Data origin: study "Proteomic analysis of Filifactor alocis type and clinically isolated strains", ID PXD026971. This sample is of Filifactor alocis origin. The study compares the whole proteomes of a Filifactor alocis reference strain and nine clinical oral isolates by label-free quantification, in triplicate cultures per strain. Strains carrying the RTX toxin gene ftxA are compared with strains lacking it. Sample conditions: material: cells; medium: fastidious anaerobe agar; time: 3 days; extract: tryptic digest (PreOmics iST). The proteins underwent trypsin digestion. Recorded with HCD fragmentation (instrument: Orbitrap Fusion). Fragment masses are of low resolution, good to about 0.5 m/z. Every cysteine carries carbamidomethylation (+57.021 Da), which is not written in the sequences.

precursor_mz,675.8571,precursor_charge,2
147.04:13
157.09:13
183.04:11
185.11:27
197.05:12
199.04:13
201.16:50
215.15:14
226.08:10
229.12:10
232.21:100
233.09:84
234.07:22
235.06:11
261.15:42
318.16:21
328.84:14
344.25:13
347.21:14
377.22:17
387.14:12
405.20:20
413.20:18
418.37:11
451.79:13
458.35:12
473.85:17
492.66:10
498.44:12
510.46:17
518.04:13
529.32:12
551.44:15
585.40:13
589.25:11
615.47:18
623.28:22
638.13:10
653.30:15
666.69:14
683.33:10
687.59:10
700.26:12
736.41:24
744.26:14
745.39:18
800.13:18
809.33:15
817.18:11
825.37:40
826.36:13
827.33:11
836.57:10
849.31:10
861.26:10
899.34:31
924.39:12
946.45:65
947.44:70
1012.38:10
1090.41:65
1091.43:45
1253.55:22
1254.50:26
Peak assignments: 157.09 (y1-18) | 215.15 (y2-17) | 232.21 (y2) | 261.15 (b2) | 318.16 (b3) | 347.21 (y3) | 377.22 (a4) | 387.14 (b4-18) | 405.20 (b4) | 473.85 (y8^2) | 510.46 (y4) | 615.47 (b6) | 623.28 (y5) | 736.41 (y6) | 849.31 (y7) | 946.45 (y8) | 1090.41 (y10) | 1091.43 (y10+i) | 1253.55 (y11)
Peptide: PYGSPILLYDGR
Posterior probability: 99%
Alternatives: -
PTMs: none | Calculated monoisotopic mass: 1349.6980 Da | Mass error: +1.3 ppm | Intensity explained: 41% | Backbone bonds with an ion: 10 of 11 | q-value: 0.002 | From protein: Lipoprotein (HMPREF0389_01111, D6GQY3) | Observed mass: 1349.700 Da | Stretches of unproven order: G11-R12